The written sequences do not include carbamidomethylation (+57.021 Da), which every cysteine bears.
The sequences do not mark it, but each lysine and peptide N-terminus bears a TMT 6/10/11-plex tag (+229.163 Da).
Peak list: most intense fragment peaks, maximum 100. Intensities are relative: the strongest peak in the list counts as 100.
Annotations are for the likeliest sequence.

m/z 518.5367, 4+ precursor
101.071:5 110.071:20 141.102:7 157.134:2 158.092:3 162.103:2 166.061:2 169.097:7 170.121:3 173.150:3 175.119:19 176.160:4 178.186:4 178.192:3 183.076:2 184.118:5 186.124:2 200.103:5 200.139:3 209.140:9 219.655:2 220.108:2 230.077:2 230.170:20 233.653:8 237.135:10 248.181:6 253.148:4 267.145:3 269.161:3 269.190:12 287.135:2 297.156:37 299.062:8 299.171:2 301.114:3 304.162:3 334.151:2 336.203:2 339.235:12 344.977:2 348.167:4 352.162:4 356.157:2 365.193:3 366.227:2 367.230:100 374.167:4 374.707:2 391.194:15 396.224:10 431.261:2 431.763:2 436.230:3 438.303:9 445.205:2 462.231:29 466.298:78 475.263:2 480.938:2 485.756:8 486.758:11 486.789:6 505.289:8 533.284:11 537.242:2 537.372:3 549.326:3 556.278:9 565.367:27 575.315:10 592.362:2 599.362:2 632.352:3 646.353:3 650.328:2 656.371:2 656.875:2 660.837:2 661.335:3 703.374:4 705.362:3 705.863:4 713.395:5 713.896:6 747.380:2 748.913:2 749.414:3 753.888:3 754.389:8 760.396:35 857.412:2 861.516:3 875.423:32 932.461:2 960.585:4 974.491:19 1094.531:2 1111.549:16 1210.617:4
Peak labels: 175.119 [y1+]; 304.162 [y2+]; 391.194 [y3+]; 462.231 [y4+]; 575.315 [y5+]; 646.353 [y6+]; 703.374 [y7+]; 760.396 [y8+]; 875.423 [y9+]; 974.491 [y10+]; 1111.549 [y11+]; 556.278 [y11++]; 1210.617 [y12+]; 705.362 [y14++]; 753.888 [y15++]; 367.230 [b1+]; 184.118 [b1++]; 466.298 [b2+]; 233.653 [b2++]; 565.367 [b3+]; 861.516 [b6+]; 431.261 [b6++]; 960.585 [b7+]; 549.326 [b8++]; 656.371 [b10++]; 713.395 [b12++]; 748.913 [b13++]; 158.092 [y1-NH3+]; 287.135 [y2-NH3+]; 374.167 [y3-NH3+]; 445.205 [y4-NH3+]; 857.412 [y9-H2O+]; 1094.531 [y11-NH3+]; 660.837 [y13-H2O++]; 661.335 [y13-NH3++]; 339.235 [a1+]; 438.303 [a2+]; 537.372 [a3+]; 141.102 [internal PA-CO]; 169.097 [internal PA]; 200.103 [internal AQ]; 209.140 [internal VH-CO]; 230.077 [internal N[Deamidated]GG]; 237.135 [internal VH]; 297.156 [internal PAQ]; 299.171 [internal AQV]; 301.114 [internal N[Deamidated]GGA]; 336.203 [internal VHV]; 352.162 [internal HVN[Deamidated]]; 365.193 [internal QVH]; 396.224 [internal VPAQ]; 436.230 [internal AQVH]; 533.284 [internal PAQVH]; 632.352 [internal PAQVHV]; 101.071 [Q immonium]; 110.071 [H immonium]; 230.170 [tag ion]; 431.763 [b6++ M+1]; 656.875 [b10++ M+1]; 705.863 [y14++ M+1]; 713.896 [b12++ M+1]
First choice: HVVPAQVHVN[Deamidated]GGALASER (0.99)
Modified residues: deamidation on N10
Calculated monoisotopic mass: 2070.1173 Da
Share of listed intensity explained: 82%
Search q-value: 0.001
Organism: Homo sapiens
Order not fixed by the main ion series: A5-Q6

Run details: Organism: Homo sapiens. The proteins underwent trypsin digestion. Which instrument and fragmentation? Q Exactive and HCD.